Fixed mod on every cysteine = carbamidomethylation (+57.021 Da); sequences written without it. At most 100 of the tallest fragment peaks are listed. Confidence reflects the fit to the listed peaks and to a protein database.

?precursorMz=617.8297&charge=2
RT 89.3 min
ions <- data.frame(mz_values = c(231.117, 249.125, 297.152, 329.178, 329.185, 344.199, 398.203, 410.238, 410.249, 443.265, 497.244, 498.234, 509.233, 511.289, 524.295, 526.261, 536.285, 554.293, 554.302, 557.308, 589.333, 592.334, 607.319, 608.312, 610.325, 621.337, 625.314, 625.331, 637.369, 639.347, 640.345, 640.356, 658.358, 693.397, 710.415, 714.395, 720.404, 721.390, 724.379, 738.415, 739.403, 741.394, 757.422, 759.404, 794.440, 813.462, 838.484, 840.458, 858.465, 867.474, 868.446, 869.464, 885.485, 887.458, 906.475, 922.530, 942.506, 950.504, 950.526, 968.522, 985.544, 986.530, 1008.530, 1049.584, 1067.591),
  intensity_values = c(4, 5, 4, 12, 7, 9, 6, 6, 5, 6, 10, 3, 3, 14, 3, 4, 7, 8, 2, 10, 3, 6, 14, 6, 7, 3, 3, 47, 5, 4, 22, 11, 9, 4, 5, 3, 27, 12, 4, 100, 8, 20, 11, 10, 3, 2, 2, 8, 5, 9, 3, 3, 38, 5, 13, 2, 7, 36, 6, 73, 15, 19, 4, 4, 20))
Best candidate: VQTPAGAIFTVM - 0.85; or QVTPAGAIFTVM - 0.10
Modifications: none | Elemental formula: C56H91N13O16S | Error: +1.7 ppm | Intensity explained: 60% | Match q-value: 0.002 | From protein: Baseplate protein J-like barrel domain-containing protein (A0A6M4B7M4) | Location: 117-128 | Neutral mass: 1233.645 Da | Peptide ends: one end was not made by the enzyme
Ions assigned (first sequence): 738.415 is b8+; 968.522 is b10-H2O+; 625.331 is b7+; 885.485 is b9+; 720.404 is b8-H2O+; 1067.591 is b11-H2O+; 986.530 is b10+; 607.319 is b7-H2O+; 906.475 is y9+; 721.390 is b8-NH3+; 557.308 is int. PAGAIF; 497.244 is y4+; 867.474 is b9-H2O+; 554.293 is b6+; 329.185 is b3+; 536.285 is b6-H2O+; 610.325 is y5+; 410.238 is int. PAGAI; 398.203 is int. QTPA; 249.125 is y2+; 710.415 is a8+; 231.117 is y2-H2O+

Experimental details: The peptides come from proteins digested with trypsin. Recorded on timsTOF HT.